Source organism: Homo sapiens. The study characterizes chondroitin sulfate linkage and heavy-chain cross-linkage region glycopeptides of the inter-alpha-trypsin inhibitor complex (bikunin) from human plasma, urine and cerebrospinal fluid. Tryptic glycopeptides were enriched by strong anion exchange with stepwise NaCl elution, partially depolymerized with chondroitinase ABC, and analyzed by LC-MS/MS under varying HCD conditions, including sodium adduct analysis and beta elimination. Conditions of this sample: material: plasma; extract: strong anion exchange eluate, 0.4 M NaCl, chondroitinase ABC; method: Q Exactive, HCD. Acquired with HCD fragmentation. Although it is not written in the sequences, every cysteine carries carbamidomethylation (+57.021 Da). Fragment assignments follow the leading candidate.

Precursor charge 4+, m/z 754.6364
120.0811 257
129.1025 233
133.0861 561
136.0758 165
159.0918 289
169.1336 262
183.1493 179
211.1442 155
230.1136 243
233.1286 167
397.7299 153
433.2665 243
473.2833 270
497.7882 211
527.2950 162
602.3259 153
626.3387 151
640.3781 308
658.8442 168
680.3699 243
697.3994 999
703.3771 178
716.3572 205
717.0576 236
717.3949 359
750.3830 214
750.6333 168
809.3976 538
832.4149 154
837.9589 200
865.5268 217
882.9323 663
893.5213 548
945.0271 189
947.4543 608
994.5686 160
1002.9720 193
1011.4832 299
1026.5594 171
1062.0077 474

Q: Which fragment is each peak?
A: 473.2833 (y4+), 602.3259 (y5+ +E), 703.3771 (y6+ +T), 832.4149 (y7+ +E), 658.8442 (y11++), 716.3572 (y12++ +D), 809.3976 (y13++ +W), 882.9323 (y14++ +F), 947.4543 (y15++ +E), 1011.4832 (y16++ +Q), 1062.0077 (y17++ +T), 527.2950 (b4+), 640.3781 (b5+ +L), 697.3994 (b6+ +G), 397.7299 (b7++ +P), 893.5213 (b8+ +V), 994.5686 (b9+ +T), 497.7882 (b9++), 626.3387 (b11++ +QE), 1002.9720 (y16-NH3++), 680.3699 (b6-NH3+), 865.5268 (a8+), 750.3830 (parent-NH3++++), 230.1136 (TQ internal), 120.0811 (immonium F), 159.0918 (immonium W), 750.6333 (parent-NH3++++ isotope)

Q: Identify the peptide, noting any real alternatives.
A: LREQLGPVTQEFWDNLEKETEGLRQ, firm, 99%

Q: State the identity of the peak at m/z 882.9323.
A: The signal at m/z 882.9323 is annotated y14++: the last 14 residues (FWDNLEKETEGLRQ), charge 2+.

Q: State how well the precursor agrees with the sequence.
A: The m/z should be 754.6347 in theory, so the error is +2.2 ppm.

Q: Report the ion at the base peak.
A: You are looking at b6+ at m/z 697.3994, which corresponds to the first 6 residues (LREQLG), charge 1+.